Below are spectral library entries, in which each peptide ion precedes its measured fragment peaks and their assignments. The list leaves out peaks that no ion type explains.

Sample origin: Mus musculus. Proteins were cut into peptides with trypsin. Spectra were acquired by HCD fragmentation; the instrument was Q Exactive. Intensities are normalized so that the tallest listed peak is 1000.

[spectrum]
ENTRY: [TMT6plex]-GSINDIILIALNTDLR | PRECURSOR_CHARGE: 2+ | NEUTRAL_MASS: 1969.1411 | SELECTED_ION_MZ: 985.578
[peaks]
158.093, 124 [y1-NH3]
175.119, 684 [y1]
230.170, 223 [tag ion]
259.197, 60 [a1]
271.177, 106 [y2-NH3]
287.192, 134 [b1]
288.203, 1000 [y2]
312.155, 251 [internal TDL-H2O]
330.165, 186 [internal TDL]
346.229, 142 [a2]
374.224, 248 [b2]
459.313, 98 [a3]
487.308, 95 [b3]
601.351, 91 [b4]
716.378, 799 [b5]
802.440, 72 [y7]
829.462, 267 [b6]
915.529, 60 [y8]
942.546, 249 [b7]
1028.612, 65 [y9]
1055.631, 146 [b8]
1141.694, 69 [y10]
1254.779, 104 [y11]
Confidence: very high, 99%

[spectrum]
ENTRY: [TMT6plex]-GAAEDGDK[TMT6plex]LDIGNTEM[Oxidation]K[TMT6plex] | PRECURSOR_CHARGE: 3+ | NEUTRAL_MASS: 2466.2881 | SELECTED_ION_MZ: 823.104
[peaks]
230.171, 1000 [tag ion]
287.192, 186 [b1]
330.235, 116 [a2]
358.229, 201 [b2]
376.276, 422 [y1]
401.271, 28 [a3]
429.267, 115 [b3]
459.313, 272 [y2-CH4SO]
530.315, 75 [a4]
558.308, 172 [b4]
586.377, 227 [internal DK[TMT6plex]L]
588.356, 33 [y3-CH4SO]
601.823, 81 [b8 2+]
673.336, 620 [b5]
689.403, 61 [y4-CH4SO]
715.879, 341 [b10 2+]
779.964, 396 [y10-CH4SO 2+]
780.467, 447 [y10-CH4SO 2+ M+1]
801.771, 318 [prec-CH4SO 3+]
811.964, 63 [y10 2+]
845.385, 691 [b7]
860.467, 182 [y11-H2O 2+]
972.995, 75 [b15 2+]
973.559, 246 [y7-CH4SO]
Confidence: very high, 99%

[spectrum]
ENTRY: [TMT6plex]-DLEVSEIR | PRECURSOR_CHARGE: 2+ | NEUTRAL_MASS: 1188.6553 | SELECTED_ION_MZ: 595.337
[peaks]
102.056, 115 [imm. E]
112.087, 57 [imm. R-NH3]
157.108, 42 [y1-H2O]
158.093, 195 [y1-NH3]
175.119, 722 [y1]
215.140, 40 [internal LE-CO]
217.082, 68 [internal SE]
230.170, 672 [tag ion]
243.134, 60 [internal LE]
271.177, 183 [y2-NH3]
288.203, 1000 [y2]
345.198, 457 [b1]
430.287, 88 [a2]
458.282, 215 [b2]
504.277, 35 [y4]
559.329, 83 [a3]
586.327, 50 [prec-H2O 2+]
587.324, 570 [b3]
603.347, 155 [y5]
658.399, 41 [a4]
686.393, 209 [b4]
732.388, 41 [y6]
755.414, 147 [b5-H2O]
773.425, 209 [b5]
845.471, 224 [y7]
874.472, 84 [a6]
884.458, 94 [b6-H2O]
902.467, 196 [b6]
Confidence: very high, 99%

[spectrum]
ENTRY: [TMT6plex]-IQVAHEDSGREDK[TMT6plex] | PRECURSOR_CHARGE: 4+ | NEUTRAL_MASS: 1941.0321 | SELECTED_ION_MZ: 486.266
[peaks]
102.055, 74 [imm. E]
110.072, 1000 [imm. H]
181.109, 45 [internal AH-CO]
209.103, 66 [internal AH]
230.170, 631 [tag ion]
267.109, 60 [internal HE]
315.260, 102 [a1]
343.255, 284 [b1]
376.276, 331 [y1]
434.548, 80 [y9 3+]
443.319, 56 [a2]
460.754, 498 [y6 2+]
471.313, 839 [b2]
491.303, 91 [y2]
511.778, 45 [b7 2+]
518.268, 180 [y7 2+]
542.387, 143 [a3]
570.382, 458 [b3]
573.784, 48 [y8-H2O 2+]
574.282, 63 [y8-H2O 2+ M+1]
582.789, 263 [y8 2+]
620.345, 83 [y3]
641.419, 343 [b4]
651.319, 136 [y9 2+]
686.839, 48 [y10 2+]
Confidence: very high, 99%